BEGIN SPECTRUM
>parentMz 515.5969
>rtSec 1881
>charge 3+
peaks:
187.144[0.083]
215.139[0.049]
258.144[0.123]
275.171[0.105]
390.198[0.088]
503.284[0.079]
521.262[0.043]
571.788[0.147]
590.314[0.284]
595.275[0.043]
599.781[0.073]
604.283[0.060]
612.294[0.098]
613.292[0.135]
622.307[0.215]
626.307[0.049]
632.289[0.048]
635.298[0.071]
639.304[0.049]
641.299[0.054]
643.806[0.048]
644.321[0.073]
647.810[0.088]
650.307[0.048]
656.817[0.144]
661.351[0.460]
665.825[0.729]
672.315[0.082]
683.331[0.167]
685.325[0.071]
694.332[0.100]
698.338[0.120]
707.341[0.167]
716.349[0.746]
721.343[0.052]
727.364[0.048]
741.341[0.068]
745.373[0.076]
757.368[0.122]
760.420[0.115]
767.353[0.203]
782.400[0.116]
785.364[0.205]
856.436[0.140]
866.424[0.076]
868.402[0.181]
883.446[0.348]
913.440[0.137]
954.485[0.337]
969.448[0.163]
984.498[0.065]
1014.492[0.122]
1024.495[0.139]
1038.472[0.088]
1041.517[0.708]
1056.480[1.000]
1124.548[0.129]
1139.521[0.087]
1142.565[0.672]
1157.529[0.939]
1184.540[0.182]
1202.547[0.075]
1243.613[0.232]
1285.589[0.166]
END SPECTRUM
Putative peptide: unassigned

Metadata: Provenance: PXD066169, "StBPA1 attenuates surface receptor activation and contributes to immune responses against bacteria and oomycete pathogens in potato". Organism: Solanum tuberosum. The study examines how the potato immune regulator StBPA1 controls pattern-recognition receptor signalling and resistance to bacterial wilt and late blight. This run is an in vitro kinase assay in which recombinant GST-StBPA was incubated with the MBP-StBAK1 kinase domain, and phosphorylation sites on StBPA were mapped by LC-MS/MS. Sample details: material: recombinant protein (GST-StBPA) in vitro kinase reaction; treatment: MBP-StBAK1 kinase domain. For digestion, trypsin was used. Note that the instrument was Q Exactive.